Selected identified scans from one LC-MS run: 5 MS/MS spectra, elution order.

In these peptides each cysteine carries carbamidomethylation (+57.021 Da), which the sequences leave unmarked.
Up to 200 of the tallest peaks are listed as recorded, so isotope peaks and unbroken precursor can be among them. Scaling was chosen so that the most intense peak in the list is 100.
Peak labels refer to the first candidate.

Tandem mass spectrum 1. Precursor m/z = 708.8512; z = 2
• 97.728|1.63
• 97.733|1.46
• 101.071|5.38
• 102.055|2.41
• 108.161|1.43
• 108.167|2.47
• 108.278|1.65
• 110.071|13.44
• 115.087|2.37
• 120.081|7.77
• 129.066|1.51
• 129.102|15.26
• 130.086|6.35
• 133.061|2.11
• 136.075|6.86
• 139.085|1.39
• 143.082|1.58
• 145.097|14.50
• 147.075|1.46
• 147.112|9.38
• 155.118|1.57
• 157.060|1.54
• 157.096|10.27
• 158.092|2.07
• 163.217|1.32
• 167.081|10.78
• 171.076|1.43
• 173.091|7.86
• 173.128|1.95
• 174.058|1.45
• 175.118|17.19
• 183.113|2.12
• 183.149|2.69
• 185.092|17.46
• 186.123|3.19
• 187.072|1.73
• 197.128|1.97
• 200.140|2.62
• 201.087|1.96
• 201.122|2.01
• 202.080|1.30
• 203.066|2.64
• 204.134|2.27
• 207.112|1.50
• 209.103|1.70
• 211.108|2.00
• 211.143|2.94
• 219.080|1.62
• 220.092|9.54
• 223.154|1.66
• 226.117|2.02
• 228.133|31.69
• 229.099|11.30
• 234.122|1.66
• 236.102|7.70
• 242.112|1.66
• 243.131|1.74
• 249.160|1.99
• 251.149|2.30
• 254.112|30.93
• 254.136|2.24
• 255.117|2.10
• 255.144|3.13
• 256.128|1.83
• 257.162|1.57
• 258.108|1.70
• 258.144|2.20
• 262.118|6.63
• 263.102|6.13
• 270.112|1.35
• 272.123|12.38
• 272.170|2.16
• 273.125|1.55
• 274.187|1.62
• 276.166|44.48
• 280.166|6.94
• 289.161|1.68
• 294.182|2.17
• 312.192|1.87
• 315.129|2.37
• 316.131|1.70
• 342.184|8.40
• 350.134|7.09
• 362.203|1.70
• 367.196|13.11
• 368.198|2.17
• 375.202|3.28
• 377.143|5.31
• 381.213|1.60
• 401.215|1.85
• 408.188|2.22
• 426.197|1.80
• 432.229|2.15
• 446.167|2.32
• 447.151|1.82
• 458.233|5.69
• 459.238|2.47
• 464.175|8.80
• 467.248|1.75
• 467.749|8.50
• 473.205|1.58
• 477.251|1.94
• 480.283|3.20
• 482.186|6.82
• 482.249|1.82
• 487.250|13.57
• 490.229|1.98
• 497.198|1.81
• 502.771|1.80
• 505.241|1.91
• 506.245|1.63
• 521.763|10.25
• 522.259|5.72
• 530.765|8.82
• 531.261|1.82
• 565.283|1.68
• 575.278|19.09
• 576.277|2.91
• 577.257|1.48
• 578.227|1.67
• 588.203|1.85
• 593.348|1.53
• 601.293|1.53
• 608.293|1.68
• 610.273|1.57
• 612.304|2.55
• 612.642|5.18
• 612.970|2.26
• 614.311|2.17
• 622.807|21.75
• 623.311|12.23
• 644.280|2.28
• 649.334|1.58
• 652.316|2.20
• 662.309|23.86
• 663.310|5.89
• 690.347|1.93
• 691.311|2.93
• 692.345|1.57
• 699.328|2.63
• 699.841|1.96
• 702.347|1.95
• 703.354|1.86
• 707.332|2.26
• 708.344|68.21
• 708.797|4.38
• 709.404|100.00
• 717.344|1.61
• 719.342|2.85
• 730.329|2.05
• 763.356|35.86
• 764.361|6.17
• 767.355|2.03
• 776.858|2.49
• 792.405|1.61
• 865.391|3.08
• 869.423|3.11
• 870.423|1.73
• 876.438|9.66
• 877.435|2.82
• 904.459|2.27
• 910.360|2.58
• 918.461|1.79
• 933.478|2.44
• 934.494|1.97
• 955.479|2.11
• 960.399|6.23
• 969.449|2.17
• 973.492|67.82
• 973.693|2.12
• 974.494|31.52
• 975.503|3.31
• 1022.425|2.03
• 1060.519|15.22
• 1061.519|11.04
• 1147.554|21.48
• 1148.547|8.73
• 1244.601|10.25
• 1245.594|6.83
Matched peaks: 175.12 = y1 | 276.17 = y2 | 575.28 = y5 | 662.31 = y6 | 763.36 = y7 | 876.44 = y8 | 973.49 = y9 | 487.25 = y9++ | 1060.52 = y10 | 530.77 = y10++ | 1147.55 = y11 | 1244.60 = y12 | 622.81 = y12++ | 173.09 = b2 | 158.09 = y1-NH3 | 955.48 = y9-H2O | 521.76 = y10-H2O++ | 426.20 = b5-H2O | 145.10 = a2 | 699.84 = parent-H2O++ | 157.10 = int. PS-CO | 167.08 = int. PS-H2O | 183.15 = int. PL-CO | 185.09 = int. PS | 203.07 = int. SD | 211.14 = int. PL | 254.11 = int. PSS-H2O | 256.13 = int. APS | 272.12 = int. PSS | 294.18 = int. PLT-H2O | 312.19 = int. PLT | 255.12 = int. PSS-H2O isotope | 273.13 = int. PSS isotope | 522.26 = y10-H2O++ isotope | 576.28 = y5 isotope | 623.31 = y12++ isotope | 663.31 = y6 isotope | 764.36 = y7 isotope | 877.44 = y8 isotope | 974.49 = y9 isotope | 975.50 = y9 2nd isotope | 1061.52 = y10 isotope | 1245.59 = y12 isotope
Best match: TAPSSPLTSPSDTR (99%)
Molecular formula: C58H97N17O24 | Mass error: -1.0 ppm | Bond coverage: 10 of 13 | Precursor neutral mass: 1415.688 Da

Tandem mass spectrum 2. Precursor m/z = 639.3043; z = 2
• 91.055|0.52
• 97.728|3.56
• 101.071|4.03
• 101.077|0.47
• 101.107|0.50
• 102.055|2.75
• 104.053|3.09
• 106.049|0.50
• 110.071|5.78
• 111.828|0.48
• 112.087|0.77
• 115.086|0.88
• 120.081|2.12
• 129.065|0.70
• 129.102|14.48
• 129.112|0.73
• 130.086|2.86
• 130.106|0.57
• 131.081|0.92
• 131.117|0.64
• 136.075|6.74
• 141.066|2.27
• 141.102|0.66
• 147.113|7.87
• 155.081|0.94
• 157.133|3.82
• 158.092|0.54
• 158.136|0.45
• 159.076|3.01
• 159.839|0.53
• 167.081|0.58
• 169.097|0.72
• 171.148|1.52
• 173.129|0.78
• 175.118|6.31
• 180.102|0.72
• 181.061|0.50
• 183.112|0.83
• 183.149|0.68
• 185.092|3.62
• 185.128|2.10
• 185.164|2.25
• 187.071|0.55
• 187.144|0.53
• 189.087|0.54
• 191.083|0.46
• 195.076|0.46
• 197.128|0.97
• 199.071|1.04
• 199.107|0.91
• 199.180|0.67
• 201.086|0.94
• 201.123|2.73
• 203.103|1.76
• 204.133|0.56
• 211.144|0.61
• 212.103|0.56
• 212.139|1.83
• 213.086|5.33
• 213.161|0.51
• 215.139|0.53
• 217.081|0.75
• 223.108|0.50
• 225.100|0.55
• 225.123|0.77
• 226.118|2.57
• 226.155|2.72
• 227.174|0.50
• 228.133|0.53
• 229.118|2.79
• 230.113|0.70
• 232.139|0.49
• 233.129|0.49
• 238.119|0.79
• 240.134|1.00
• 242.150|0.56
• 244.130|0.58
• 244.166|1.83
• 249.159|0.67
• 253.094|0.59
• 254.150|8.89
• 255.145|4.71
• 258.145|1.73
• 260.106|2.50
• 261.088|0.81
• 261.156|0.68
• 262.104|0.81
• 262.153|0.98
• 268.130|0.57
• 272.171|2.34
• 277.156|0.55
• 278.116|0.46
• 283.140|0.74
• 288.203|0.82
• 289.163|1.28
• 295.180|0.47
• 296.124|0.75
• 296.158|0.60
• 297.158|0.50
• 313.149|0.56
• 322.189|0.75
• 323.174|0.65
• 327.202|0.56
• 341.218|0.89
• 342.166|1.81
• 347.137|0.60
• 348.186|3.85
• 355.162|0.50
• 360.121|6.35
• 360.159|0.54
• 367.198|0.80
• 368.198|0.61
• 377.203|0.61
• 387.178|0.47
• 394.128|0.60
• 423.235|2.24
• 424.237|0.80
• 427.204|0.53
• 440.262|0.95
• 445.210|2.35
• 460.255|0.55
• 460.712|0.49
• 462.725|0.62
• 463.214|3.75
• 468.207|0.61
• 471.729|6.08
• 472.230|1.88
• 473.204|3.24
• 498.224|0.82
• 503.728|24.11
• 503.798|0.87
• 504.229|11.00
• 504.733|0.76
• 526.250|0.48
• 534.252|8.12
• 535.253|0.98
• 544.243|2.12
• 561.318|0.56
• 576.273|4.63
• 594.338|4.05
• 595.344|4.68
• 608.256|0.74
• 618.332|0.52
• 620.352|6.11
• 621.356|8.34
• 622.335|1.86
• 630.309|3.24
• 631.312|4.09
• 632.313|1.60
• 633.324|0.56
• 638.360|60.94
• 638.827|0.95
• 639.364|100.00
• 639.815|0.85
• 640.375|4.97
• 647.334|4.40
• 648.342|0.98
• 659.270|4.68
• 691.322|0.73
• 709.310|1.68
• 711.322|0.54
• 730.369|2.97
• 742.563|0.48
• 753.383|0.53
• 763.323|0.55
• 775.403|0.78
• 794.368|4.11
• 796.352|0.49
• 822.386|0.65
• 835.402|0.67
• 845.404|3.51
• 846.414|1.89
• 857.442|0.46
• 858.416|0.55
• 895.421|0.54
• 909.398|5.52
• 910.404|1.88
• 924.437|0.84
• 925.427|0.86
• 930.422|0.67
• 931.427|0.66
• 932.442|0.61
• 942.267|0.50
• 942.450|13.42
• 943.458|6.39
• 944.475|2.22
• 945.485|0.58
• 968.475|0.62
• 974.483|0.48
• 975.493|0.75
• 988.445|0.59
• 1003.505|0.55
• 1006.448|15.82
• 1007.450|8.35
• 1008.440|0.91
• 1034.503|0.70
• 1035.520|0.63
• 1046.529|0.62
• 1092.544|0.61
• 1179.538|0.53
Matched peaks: 147.11 = y1 | 261.16 = y2 | 348.19 = y3 | 463.21 = y4 | 534.25 = y5 | 647.33 = y6 | 794.37 = y7 | 909.40 = y8 | 1006.45 = y9 | 503.73 = y9++ | 159.08 = b2 | 930.42 = b9 | 129.10 = y1-H2O | 130.09 = y1-NH3 | 244.13 = y2-NH3 | 730.37 = y7-CH4SO | 942.45 = y9-CH4SO | 988.45 = y9-H2O | 471.73 = y9-CH4SO++ | 141.07 = b2-H2O | 254.15 = b3-H2O | 131.08 = a2 | 244.17 = a3 | 360.12 = int. PDM(ox) | 473.20 = int. IPDM(ox) | 544.24 = int. PDM(ox)IA | 659.27 = int. PDM(ox)IAD | 101.11 = imm(K) | 104.05 = imm(M) | 130.11 = y1-H2O isotope | 472.23 = y9-CH4SO++ isotope | 504.23 = y9++ isotope | 504.73 = y9++ 2nd isotope | 535.25 = y5 isotope | 648.34 = y6 isotope | 910.40 = y8 isotope | 931.43 = b9 isotope | 943.46 = y9-CH4SO isotope | 1007.45 = y9 isotope
Best match: GTIPDM(ox)IADSNK (99%)
Molecular formula: C52H88N14O21S | Mass error: -2.2 ppm | Bond coverage: 10 of 11 | Precursor neutral mass: 1276.594 Da

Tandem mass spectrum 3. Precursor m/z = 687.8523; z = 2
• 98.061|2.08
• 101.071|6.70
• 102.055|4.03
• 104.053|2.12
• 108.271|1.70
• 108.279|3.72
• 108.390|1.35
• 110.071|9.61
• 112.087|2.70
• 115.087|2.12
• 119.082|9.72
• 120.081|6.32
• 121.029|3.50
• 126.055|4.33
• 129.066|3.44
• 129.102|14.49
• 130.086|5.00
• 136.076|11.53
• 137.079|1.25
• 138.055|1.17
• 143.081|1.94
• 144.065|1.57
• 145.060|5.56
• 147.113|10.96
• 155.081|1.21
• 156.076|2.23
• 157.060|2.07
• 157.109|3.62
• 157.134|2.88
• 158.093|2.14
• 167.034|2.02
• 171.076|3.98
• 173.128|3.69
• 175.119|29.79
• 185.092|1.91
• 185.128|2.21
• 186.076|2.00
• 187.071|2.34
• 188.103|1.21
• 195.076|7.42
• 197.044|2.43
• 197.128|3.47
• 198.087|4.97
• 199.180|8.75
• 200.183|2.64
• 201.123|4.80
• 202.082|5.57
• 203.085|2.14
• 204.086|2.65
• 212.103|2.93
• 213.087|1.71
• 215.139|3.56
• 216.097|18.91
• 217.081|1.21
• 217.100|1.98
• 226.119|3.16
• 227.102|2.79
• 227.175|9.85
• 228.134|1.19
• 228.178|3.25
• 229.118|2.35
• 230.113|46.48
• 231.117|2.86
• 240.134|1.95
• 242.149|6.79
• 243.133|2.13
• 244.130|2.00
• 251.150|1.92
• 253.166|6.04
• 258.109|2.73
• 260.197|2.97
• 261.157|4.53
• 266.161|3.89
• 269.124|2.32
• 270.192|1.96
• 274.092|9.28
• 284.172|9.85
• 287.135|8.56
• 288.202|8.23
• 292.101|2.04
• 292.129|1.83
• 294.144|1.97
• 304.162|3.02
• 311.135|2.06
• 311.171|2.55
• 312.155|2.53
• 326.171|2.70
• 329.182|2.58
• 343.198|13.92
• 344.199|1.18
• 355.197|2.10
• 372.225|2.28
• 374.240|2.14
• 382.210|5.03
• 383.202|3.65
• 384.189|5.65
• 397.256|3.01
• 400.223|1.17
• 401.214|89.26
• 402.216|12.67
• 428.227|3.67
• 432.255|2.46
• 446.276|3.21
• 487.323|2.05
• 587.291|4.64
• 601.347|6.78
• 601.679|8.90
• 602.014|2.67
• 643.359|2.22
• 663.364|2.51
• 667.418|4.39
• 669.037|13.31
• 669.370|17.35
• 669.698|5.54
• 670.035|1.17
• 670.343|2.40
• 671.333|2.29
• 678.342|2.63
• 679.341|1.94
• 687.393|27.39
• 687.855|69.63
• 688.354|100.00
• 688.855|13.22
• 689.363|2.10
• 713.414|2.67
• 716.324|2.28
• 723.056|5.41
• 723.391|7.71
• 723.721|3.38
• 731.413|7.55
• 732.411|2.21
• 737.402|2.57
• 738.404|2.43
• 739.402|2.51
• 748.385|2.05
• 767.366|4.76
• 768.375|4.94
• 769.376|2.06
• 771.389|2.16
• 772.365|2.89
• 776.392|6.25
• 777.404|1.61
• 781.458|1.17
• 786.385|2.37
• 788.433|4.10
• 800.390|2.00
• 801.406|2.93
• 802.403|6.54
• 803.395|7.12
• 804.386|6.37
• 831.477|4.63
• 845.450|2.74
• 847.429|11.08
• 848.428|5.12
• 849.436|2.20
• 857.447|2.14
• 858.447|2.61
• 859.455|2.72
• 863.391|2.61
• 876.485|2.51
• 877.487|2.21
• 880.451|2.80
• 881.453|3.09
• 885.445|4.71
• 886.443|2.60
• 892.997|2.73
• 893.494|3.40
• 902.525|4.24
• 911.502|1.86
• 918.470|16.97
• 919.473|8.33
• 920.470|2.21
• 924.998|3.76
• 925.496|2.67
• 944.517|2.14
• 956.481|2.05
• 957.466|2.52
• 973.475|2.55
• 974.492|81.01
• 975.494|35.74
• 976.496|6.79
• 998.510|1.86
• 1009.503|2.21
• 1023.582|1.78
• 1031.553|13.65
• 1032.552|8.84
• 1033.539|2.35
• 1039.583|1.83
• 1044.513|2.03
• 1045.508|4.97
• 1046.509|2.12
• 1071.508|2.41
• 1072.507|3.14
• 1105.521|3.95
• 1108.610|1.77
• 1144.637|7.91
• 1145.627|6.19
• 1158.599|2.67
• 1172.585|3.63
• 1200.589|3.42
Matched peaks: 175.12 = y1 | 304.16 = y2 | 401.21 = y3 | 294.14 = y5++ | 716.32 = y6 | 863.39 = y7 | 1105.52 = y9 | 270.19 = b2 | 788.43 = b6 | 974.49 = b8 | 1200.59 = b10 | 157.11 = y1-H2O | 158.09 = y1-NH3 | 287.14 = y2-NH3 | 383.20 = y3-H2O | 384.19 = y3-NH3 | 253.17 = b2-NH3 | 382.21 = b3-NH3 | 956.48 = b8-H2O | 957.47 = b8-NH3 | 687.86 = parent++ | 102.06 = imm(E) | 112.09 = imm(R-NH3) | 120.08 = imm(F) | 402.22 = y3 isotope | 688.35 = parent++ isotope | 688.86 = parent++ 2nd isotope | 975.49 = b8 isotope | 976.50 = b8 2nd isotope
Best match: LRELFEADPER (99%)
Molecular formula: C60H95N17O20 | Mass error: -2.8 ppm | Bond coverage: 7 of 10 | Precursor neutral mass: 1373.690 Da

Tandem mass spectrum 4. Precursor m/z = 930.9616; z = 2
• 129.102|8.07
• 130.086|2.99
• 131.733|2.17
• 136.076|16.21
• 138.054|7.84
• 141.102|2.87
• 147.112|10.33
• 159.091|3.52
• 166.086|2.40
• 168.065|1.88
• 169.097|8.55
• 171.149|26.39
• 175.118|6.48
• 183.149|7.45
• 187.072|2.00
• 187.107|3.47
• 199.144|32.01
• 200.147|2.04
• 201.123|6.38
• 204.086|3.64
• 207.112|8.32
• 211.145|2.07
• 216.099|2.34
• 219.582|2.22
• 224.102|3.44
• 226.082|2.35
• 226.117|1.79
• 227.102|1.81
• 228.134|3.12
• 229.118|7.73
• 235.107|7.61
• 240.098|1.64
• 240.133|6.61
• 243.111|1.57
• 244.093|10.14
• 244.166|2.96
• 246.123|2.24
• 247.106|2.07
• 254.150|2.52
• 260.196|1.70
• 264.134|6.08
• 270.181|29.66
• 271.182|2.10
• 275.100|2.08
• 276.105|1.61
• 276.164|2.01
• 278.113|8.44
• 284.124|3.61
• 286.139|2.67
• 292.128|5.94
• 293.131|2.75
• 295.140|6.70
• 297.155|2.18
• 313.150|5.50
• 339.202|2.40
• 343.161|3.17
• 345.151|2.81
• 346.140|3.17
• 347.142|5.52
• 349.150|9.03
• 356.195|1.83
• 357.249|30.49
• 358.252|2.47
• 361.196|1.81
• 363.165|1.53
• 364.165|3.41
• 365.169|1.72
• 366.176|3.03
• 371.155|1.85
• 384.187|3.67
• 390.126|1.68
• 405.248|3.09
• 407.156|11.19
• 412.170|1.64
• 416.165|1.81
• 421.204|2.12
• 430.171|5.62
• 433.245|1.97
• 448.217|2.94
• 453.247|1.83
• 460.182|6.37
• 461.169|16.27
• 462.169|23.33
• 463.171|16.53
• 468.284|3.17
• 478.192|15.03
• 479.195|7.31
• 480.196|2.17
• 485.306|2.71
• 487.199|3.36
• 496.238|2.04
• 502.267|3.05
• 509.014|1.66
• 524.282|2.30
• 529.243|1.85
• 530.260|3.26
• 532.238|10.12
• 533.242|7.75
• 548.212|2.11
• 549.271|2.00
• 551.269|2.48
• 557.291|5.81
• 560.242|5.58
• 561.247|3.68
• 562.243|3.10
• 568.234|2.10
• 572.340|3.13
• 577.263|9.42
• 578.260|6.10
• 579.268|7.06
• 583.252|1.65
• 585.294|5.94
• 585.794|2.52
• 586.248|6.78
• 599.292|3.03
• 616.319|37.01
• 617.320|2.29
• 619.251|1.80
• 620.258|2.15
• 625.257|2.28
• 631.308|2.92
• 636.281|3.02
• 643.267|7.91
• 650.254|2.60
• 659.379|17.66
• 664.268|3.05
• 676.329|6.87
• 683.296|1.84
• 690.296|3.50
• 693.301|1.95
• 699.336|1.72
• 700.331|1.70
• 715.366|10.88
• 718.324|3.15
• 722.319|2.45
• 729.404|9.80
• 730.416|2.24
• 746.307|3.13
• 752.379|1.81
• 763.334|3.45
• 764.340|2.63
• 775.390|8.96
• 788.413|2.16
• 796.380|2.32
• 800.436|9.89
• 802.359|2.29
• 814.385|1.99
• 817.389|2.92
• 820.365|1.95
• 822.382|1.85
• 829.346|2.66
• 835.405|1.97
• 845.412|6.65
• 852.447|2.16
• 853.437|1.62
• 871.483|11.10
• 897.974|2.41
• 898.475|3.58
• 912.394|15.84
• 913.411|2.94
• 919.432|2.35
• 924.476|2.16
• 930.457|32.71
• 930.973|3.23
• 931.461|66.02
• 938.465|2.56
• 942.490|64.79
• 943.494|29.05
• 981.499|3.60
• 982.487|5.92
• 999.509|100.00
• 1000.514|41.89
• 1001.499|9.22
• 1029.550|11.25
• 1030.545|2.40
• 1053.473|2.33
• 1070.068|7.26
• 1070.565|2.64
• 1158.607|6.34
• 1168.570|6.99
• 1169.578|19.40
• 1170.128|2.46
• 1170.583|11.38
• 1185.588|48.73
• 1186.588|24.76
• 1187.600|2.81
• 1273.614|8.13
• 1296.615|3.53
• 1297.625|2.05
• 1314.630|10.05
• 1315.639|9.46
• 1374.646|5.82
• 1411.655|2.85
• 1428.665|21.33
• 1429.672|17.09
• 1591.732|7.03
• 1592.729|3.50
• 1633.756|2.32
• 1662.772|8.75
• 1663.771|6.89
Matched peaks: 147.11 = y1 | 260.20 = y2 | 357.25 = y3 | 485.31 = y4 | 572.34 = y5 | 788.41 = y7 | 942.49 = y9 | 999.51 = y10 | 1185.59 = y11 | 1314.63 = y12 | 1428.67 = y13 | 1591.73 = y14 | 1662.77 = y15 | 199.14 = b2 | 270.18 = b3 | 433.25 = b4 | 676.33 = b6 | 919.43 = b8 | 129.10 = y1-H2O | 130.09 = y1-NH3 | 468.28 = y4-NH3 | 924.48 = y9-H2O | 981.50 = y10-H2O | 982.49 = y10-NH3 | 1168.57 = y11-NH3 | 1296.62 = y12-H2O | 1411.66 = y13-NH3 | 530.26 = b5-NH3 | 171.15 = a2 | 405.25 = a4 | 183.15 = int. PI-CO | 187.07 = int. GE | 207.11 = int. AY-CO | 211.15 = int. PI | 216.10 = int. SQ | 226.08 = int. NE-H2O | 226.12 = int. QP | 235.11 = int. AY | 244.09 = int. NE | 278.11 = int. YN | 284.12 = int. PGE | 295.14 = int. SQP-H2O | 313.15 = int. SQP | 339.20 = int. QPI | 349.15 = int. AYN | 371.16 = int. PGES | 407.16 = int. YNE | 430.17 = int. NEW | 448.22 = int. VAYN | 478.19 = int. AYNE | 586.25 = int. PGESSQ | 136.08 = imm(Y) | 159.09 = imm(W) | 200.15 = b2 isotope | 271.18 = b3 isotope | 358.25 = y3 isotope | 479.20 = int. AYNE isotope | 480.20 = int. AYNE 2nd isotope | 943.49 = y9 isotope | 1000.51 = y10 isotope | 1186.59 = y11 isotope | 1187.60 = y11 2nd isotope | 1297.63 = y12-H2O isotope | 1315.64 = y12 isotope | 1429.67 = y13 isotope | 1592.73 = y14 isotope | 1663.77 = y15 isotope
Best match: VVAYNEWGPGESSQPIK (99%)
Molecular formula: C84H125N21O27 | Mass error: +1.8 ppm | Bond coverage: 13 of 16 | Precursor neutral mass: 1859.909 Da

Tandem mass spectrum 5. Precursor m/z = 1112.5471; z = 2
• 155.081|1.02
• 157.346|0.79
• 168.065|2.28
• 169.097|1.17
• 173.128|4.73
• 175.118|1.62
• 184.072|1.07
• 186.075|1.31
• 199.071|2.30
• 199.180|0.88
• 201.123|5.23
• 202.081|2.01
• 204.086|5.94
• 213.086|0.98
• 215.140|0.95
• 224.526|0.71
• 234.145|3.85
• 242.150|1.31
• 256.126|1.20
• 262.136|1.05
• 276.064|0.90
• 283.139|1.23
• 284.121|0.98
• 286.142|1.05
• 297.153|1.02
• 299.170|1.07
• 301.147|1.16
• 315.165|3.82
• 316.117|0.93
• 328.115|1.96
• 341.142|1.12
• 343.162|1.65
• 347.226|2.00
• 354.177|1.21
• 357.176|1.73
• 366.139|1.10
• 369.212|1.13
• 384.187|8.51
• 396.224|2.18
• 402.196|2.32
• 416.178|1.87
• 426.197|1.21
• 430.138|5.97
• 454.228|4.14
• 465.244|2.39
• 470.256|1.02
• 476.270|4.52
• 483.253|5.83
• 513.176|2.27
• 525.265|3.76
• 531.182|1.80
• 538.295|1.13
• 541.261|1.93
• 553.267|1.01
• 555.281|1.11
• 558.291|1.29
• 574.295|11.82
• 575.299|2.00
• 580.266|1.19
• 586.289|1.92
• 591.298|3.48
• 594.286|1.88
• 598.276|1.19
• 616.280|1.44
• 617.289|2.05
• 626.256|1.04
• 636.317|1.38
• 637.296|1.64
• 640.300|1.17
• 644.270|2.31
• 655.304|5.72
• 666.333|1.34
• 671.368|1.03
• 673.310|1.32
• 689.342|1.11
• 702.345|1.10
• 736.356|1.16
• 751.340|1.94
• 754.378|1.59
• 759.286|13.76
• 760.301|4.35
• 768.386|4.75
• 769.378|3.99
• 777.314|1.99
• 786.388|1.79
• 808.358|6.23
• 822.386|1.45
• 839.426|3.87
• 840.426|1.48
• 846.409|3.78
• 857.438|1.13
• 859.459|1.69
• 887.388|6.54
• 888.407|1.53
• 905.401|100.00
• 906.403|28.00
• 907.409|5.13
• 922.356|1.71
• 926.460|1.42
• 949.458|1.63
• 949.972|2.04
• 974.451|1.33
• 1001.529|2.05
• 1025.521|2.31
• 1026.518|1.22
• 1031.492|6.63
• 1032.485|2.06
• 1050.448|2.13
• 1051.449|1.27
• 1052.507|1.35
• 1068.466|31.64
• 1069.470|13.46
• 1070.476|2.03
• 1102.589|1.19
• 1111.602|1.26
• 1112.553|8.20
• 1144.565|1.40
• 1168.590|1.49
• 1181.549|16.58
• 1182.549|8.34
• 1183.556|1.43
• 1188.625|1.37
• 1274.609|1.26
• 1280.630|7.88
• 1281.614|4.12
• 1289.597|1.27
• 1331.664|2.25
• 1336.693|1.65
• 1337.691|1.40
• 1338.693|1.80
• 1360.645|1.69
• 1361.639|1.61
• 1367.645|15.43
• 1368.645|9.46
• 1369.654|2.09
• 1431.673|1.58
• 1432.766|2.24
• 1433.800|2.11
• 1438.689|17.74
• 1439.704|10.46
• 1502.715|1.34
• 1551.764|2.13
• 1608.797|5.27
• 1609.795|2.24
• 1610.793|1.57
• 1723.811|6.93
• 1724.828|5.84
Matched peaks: 262.14 = y2 | 476.27 = y4 | 591.30 = y5 | 751.34 = y6 | 808.36 = y7 | 905.40 = y8 | 1068.47 = y9 | 1181.55 = y10 | 1280.63 = y11 | 1367.65 = y12 | 1438.69 = y13 | 1551.76 = y14 | 1608.80 = y15 | 1723.81 = y16 | 201.12 = b2 | 315.17 = b3 | 402.20 = b4 | 673.31 = b7 | 786.39 = b8 | 857.44 = b9 | 887.39 = y8-H2O | 1050.45 = y9-H2O | 297.15 = b3-H2O | 384.19 = b4-H2O | 483.25 = b5-H2O | 598.28 = b6-H2O | 655.30 = b7-H2O | 768.39 = b8-H2O | 769.38 = b8-NH3 | 839.43 = b9-H2O | 926.46 = b10-H2O | 1025.52 = b11-H2O | 173.13 = a2 | 155.08 = int. PG | 184.07 = int. NS-H2O | 202.08 = int. NS | 215.14 = int. TL | 242.15 = int. GLA | 276.06 = int. CD | 286.14 = int. DGL | 357.18 = int. DGLA | 416.18 = int. NSVD | 430.14 = int. PGCD | 531.18 = int. PGCDT | 644.27 = int. PGCDTL | 840.43 = b9-H2O isotope | 906.40 = y8 isotope | 907.41 = y8 2nd isotope | 1026.52 = b11-H2O isotope | 1051.45 = y9-H2O isotope | 1069.47 = y9 isotope | 1070.48 = y9 2nd isotope | 1182.55 = y10 isotope | 1183.56 = y10 2nd isotope | 1368.65 = y12 isotope | 1369.65 = y12 2nd isotope | 1439.70 = y13 isotope | 1609.80 = y15 isotope | 1610.79 = y15 2nd isotope | 1724.83 = y16 isotope
Best match: SINSVDGLASVLYPGCDTLDK (99%)
Molecular formula: C95H154N24O35S | Mass error: +3.0 ppm | Bond coverage: 17 of 20 | Precursor neutral mass: 2223.080 Da

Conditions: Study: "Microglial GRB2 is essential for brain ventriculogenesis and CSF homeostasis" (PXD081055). The sample derives from Mus musculus. Whole brain lysed in RIPA, reduced, alkylated, chloroform/methanol precipitated, LysC/trypsin digested, C18 desalted; nanoLC (nanoACQUITY C18, 180 min gradient) on Q Exactive Plus, data-dependent top-20 HCD, label-free quantification. Sample conditions: material: whole brain; genotype: wild type (Grb2 fl/fl control). The proteins were cleaved with trypsin. Fragmentation: HCD; instrument: Q Exactive Plus.